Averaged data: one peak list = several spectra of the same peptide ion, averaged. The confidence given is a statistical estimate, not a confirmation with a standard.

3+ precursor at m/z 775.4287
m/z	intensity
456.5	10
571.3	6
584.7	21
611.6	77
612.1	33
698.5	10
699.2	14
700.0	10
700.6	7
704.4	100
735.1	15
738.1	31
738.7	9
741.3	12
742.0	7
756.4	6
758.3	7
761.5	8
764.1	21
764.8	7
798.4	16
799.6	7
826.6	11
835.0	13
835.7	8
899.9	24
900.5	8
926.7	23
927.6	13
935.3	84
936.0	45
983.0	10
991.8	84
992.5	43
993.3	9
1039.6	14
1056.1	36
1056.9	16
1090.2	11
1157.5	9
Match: LTKLAEQLMEKIKNLC[+57.0215]YTK
Conf.: 99%
PTMs: carbamidomethylation on C16 | Molecular formula: C103H178N26O30S2 | Calculated mass: 2323.2644 Da | Protein's organism: Gallus gallus | Order not fixed by the main ion series: Q7-E10, N14-L15, C16-K19
Matched peaks: b4 (456.5), y4 (571.3), y9^2 (584.7), y17^3 (704.4), y18^3 (738.1), b13^2 (764.1), y6 (798.4), y6 13C (799.6), y13^2 (835.0), y14^2 (899.9), y7 (926.7), y7 13C (927.6), y15^2 (935.3), y16^2 (991.8), y8 (1039.6)

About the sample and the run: The sample is from Gallus gallus. The fragmentation method was CID. Fragment tolerance: 0.5 m/z.